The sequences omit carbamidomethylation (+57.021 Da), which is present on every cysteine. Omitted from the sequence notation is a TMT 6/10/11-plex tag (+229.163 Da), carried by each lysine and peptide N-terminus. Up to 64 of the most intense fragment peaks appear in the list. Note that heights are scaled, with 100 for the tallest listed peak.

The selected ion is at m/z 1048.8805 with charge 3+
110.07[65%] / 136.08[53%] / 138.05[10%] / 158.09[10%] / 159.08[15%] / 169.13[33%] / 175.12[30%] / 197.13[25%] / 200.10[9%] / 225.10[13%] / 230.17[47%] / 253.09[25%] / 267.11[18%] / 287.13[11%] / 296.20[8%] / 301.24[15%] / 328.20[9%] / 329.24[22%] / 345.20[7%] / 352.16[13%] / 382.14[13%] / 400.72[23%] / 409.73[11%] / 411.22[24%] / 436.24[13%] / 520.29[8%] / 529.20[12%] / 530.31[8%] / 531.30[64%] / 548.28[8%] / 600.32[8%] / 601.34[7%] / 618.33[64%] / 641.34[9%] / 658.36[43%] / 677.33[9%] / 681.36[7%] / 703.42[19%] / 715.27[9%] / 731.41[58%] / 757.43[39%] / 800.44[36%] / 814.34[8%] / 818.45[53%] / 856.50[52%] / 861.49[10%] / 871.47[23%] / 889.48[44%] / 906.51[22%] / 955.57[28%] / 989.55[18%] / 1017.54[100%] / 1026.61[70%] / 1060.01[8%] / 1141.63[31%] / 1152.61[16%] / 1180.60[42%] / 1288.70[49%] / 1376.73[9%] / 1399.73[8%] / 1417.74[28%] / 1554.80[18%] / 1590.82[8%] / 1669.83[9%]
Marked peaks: y1 +R at 175.12, y6 at 530.31, y7 +A at 601.34, y8 +G at 658.36, y9 +V at 757.43, y10 +V at 856.50, y11 +V at 955.57, y12 +A at 1026.61, y13 +D at 1141.63, y14 +F at 1288.70, y15 +E at 1417.74, y16 +H at 1554.80, y17 +D at 1669.83, b1 +V at 329.24, b3 +SD at 531.30, b4 +S at 618.33, b5 +I at 731.41, b6 +S at 818.45, b7 +A at 889.48, b8 +Q at 1017.54, b9 +Y at 1180.60, b11 +PV at 1376.73, b13 +VD at 1590.82, b17 2+ at 1060.01, y1-NH3 at 158.09, y3-NH3 at 328.20, y8-NH3 at 641.34, y15-H2O at 1399.73, b4-H2O at 600.32, b6-H2O at 800.44, b7-H2O at 871.47, a1 at 301.24, a5 at 703.42, a7 at 861.49, a8 at 989.55, a9 at 1152.61, int. SA at 159.08, int. PV-CO at 169.13, int. PV at 197.13, int. AQ at 200.10, int. DH-CO at 225.10, int. DH at 253.09, int. HE at 267.11, int. SAQ at 287.13, int. PVV at 296.20, int. VDH at 352.16, int. DHE at 382.14, int. PVVD at 411.22, int. DHEF at 529.20, int. PVVDH at 548.28, int. PVVDHE at 677.33, imm H at 110.07, imm Y at 136.08, cleaved tag at 230.17
Possible sequences:
1) VSDSISAQYPVVDHEFDAVVVGAGGAGLR: 0.99
Theoretical neutral mass: 3143.6090 Da; Precursor error: +3.4 ppm; Intensity explained: 93%; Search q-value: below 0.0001; Protein match: Succinate dehydrogenase [ubiquinone] flavoprotein subunit, mitochondrial (SDHA, P31040); Residues whose order the peaks leave open: S2-D3, P10-V11, G24-L28

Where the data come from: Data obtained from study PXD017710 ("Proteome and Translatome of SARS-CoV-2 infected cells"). The sample is from Homo sapiens. The sample: run type: fraction series; material: cells; fraction: 4. Proteolysis was carried out with trypsin. Fragmentation was carried out by HCD, with Q Exactive HF as the instrument.